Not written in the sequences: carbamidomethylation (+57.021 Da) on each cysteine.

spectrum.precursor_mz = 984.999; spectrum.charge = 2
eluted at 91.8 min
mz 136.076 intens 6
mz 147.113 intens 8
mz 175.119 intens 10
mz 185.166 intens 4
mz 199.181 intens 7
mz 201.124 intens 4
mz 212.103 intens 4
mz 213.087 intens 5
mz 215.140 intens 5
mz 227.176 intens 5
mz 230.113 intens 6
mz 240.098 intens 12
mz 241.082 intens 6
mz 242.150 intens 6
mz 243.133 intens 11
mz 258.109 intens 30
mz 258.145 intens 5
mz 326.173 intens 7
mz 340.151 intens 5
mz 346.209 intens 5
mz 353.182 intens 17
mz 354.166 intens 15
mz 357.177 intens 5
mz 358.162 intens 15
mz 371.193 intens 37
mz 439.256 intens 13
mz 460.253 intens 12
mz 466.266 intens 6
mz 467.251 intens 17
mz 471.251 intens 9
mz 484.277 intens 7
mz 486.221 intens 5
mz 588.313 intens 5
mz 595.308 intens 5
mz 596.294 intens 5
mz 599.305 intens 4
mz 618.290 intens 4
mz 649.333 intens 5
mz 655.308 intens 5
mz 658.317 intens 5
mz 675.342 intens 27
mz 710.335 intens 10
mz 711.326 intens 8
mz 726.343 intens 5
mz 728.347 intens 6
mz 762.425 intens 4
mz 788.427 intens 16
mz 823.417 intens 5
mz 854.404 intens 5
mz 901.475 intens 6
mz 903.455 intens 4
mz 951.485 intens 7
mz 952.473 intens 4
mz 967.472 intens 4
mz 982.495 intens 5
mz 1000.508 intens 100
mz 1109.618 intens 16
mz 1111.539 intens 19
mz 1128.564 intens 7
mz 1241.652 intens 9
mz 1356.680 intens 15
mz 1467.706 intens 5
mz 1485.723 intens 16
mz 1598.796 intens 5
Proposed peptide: QELIEDLQPDISQNAQK [99%]
Formula: C83H137N23O32
Theoretical neutral mass: 1967.9800 Da
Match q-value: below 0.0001
Organism: Mus musculus
Precursor neutral mass: 1967.983 Da
Fragment ions:
mz,ion
147.113,y1
199.181,int. LI-CO
201.124,int. IS
213.087,int. PD
215.140,int. EL-CO
227.176,int. LI
230.113,a2
240.098,b2-H2O
241.082,b2-NH3
242.150,int. LQ
243.133,int. EL
258.109,b2
258.145,y2-NH3
326.173,int. PDI
340.151,int. IED-H2O
346.209,y3
353.182,b3-H2O
354.166,b3-NH3
357.177,int. DLQ
358.162,int. IED
371.193,b3
460.253,y4
466.266,b4-H2O
467.251,b4-NH3
484.277,b4
486.221,int. EDLQ
588.313,y5
595.308,b5-H2O
596.294,b5-NH3
655.308,int. PDISQN
658.317,y6-NH3
675.342,y6
710.335,b6-H2O
711.326,b6-NH3
728.347,b6
788.427,y7
823.417,b7-H2O
903.455,y8
951.485,b8-H2O
952.473,b8-NH3
982.495,y9-H2O
1000.508,y9
1111.539,y10-NH3
1128.564,y10
1241.652,y11
1356.680,y12
1467.706,y13-H2O
1485.723,y13
1598.796,y14

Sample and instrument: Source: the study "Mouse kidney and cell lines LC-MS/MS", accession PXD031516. Sample source (organism): Mus musculus. Sample conditions: genotype: wild type. The proteins had been digested by trypsin. MS/MS fragmentation: HCD.